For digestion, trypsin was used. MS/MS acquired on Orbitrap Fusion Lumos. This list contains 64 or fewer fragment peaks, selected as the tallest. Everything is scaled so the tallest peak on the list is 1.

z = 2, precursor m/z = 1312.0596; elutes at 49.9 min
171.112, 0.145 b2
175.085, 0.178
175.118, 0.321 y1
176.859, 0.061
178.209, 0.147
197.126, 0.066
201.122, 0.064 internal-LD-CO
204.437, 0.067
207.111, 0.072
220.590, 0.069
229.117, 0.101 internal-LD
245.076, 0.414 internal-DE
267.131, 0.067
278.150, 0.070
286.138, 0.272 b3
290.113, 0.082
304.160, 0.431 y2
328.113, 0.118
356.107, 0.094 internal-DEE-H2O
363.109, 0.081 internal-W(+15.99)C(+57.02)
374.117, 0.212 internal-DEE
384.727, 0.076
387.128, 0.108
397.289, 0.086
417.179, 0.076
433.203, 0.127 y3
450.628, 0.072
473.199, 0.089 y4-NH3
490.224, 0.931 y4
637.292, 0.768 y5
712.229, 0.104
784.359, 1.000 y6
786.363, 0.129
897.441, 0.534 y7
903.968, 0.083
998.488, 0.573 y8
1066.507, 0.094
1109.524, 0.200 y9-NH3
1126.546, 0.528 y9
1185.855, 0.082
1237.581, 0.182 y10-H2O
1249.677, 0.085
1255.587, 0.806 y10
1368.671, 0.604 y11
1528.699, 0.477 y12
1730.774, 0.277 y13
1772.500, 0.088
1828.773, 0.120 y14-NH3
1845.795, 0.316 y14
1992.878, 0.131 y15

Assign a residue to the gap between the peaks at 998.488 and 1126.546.
The spacing comes out at 128.058. That corresponds to glutamine (Q), residue mass 128.059.

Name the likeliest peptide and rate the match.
{"GLDEESFDW(+15.99)C(+57.02)IEQTLFFGEER": "probable, 90%"}

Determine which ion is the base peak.
m/z 784.359 is labelled y6, which refers to the last 6 residues (FFGEER), charge 1+.

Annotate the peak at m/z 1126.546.
The peak at m/z 1126.546 is y9: the last 9 residues (QTLFFGEER), charge 1+.